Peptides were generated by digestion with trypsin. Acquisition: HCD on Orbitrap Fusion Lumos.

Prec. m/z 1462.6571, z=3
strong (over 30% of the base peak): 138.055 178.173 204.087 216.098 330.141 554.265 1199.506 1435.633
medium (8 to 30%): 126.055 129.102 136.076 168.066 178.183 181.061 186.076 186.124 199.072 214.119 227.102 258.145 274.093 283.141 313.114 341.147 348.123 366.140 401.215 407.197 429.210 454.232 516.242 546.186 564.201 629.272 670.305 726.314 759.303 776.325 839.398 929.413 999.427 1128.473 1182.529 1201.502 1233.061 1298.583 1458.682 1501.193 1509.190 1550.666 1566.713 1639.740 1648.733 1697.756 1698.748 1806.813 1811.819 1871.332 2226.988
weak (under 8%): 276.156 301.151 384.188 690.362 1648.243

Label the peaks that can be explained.
y2+ at 276.156 | y3+ at 407.197 | y4+ at 554.265 | y6+ at 726.314 | y7+ at 839.398 | y8+ at 999.427 | y9+ at 1128.473 | y10+ at 1199.506 | y11+ at 1298.583 | y12+ at 1435.633 | y13+ at 1550.666 | y20+ at 2226.988 | y21++ at 1182.529 | y26++ at 1458.682 | y27++ at 1509.190 | y28++ at 1566.713 | y29++ at 1648.243 | b2+ at 216.098 | b3+ at 330.141 | b4+ at 429.210 | b5+ at 516.242 | b7+ at 776.325 | y1-H2O+ at 129.102 | y2-H2O+ at 258.145 | y29-NH3++ at 1639.740 | b2-NH3+ at 199.072 | b3-NH3+ at 313.114 | b6-H2O+ at 629.272 | b7-NH3+ at 759.303 | a4+ at 401.215 | int(NV-CO) at 186.124 | int(NV) at 214.119 | int(PE) at 227.102 | int(NVS-H2O) at 283.141 | int(NVS) at 301.151 | int(PEN) at 341.147 | int(SME) at 348.123 | int(PENI) at 454.232 | int(PENIVH) at 690.362 | immonium Y at 136.076 | y29++ isotope at 1648.733

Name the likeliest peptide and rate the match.
1) SQNVSMESEVYDTPENIVHGSGSQLFDHVAEC[Carbamidomethyl]LGDFMEK, probability 99%

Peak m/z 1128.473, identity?
Assignment for m/z 1128.473: y9+, i.e. the last 9 residues (ECLGDFMEK), charge 1+.

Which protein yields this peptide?
Hexokinase-1 (Hk1, P17710, Mus musculus), residues 158 to 196.

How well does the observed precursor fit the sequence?
Using the theoretical m/z of 1462.6472, one obtains an error of +6.7 ppm.

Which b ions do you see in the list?
b2, b3, b4, b5 and b7.